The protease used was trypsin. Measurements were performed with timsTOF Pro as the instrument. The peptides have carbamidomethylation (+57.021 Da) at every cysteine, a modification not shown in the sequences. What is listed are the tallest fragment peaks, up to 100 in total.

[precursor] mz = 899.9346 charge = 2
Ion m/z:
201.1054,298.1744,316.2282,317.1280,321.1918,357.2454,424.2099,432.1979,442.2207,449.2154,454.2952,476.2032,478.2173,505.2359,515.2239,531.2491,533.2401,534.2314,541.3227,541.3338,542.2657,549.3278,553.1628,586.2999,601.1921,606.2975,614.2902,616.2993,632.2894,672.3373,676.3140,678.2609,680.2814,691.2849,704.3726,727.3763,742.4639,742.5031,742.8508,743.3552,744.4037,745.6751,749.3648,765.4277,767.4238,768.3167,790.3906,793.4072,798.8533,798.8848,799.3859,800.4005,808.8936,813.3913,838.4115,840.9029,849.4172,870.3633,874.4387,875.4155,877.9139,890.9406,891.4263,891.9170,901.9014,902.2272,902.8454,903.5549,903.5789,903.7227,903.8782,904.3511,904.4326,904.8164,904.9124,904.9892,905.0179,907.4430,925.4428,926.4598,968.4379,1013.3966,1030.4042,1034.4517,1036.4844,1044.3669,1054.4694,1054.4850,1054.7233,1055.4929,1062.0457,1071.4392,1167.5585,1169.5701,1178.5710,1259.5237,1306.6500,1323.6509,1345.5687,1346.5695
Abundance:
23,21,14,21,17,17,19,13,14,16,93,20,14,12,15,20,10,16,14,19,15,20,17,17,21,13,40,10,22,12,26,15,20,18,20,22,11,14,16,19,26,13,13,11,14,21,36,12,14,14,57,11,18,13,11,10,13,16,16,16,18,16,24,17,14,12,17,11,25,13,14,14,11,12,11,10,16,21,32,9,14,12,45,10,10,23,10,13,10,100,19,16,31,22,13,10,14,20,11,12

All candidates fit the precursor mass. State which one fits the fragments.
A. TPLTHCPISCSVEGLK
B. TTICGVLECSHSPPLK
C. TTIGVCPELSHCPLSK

Option B.

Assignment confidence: secure
Fragment assignments: 298.1744 b3-H2O | 357.2454 y3 | 454.2952 y4 | 476.2032 b4 | 505.2359 a5 | 515.2239 b5-H2O | 533.2401 b5 | 541.3338 y5 | 614.2902 b6-H2O | 632.2894 b6 | 727.3763 b7-H2O | 765.4277 y7 | 790.3906 y14-NH3 2+ | 798.8848 y14 2+ | 840.9029 y15-NH3 2+ | 849.4172 y15 2+ | 874.4387 b8 | 890.9406 precursor-H2O 2+ | 891.4263 precursor-NH3 2+ | 907.4430 y8-H2O | 925.4428 y8 | 1034.4517 b9 | 1036.4844 y9-H2O | 1054.4850 y9 | 1167.5585 y10 | 1306.6500 y12-NH3 | 1323.6509 y12 | 1345.5687 b12 | 1346.5695 b12 iso1